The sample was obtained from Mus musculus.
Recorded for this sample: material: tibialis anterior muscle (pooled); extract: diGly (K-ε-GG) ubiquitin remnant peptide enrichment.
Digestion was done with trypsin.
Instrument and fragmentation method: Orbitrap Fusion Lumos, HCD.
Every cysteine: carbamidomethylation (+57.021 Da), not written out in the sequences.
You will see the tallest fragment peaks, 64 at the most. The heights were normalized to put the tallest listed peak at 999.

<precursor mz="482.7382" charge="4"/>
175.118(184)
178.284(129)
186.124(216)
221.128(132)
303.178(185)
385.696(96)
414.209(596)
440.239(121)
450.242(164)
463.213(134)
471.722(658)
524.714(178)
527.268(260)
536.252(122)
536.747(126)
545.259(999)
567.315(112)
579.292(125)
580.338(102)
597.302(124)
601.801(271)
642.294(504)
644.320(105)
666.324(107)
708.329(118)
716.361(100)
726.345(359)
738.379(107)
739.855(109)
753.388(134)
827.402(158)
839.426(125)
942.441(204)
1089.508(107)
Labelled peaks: 175.118 (y1+), 186.124 (b2+), 303.178 (y2+), 385.696 (y6++), 414.209 (y7++), 440.239 (y3+), 463.213 (y8-NH3++), 471.722 (y8++), 527.268 (y4+), 536.252 (y9-H2O++), 536.747 (y9-NH3++), 545.259 (y9++), 579.292 (b5-H2O+), 597.302 (b5+), 601.801 (y10++), 642.294 (y5+), 666.324 (y11++), 708.329 (b6-H2O+), 726.345 (b6+), 739.855 (y12++), 827.402 (y7+), 839.426 (b7+), 942.441 (y8+), 1089.508 (y9+)
Candidates:
1) GKYTFEIFDGKDSHQR (confident, 99%)
Mods: none
Elemental formula: C86H126N24O27
Monoisotopic mass: 1926.9224 Da
Matched intensity: 83%
Cleavages seen: 13 of 15
From protein: Myomesin 2 (Myom2, Q14BI5)
Residues: 1299-1314
Order not shown by the fragments: G1-K2, Y3-T4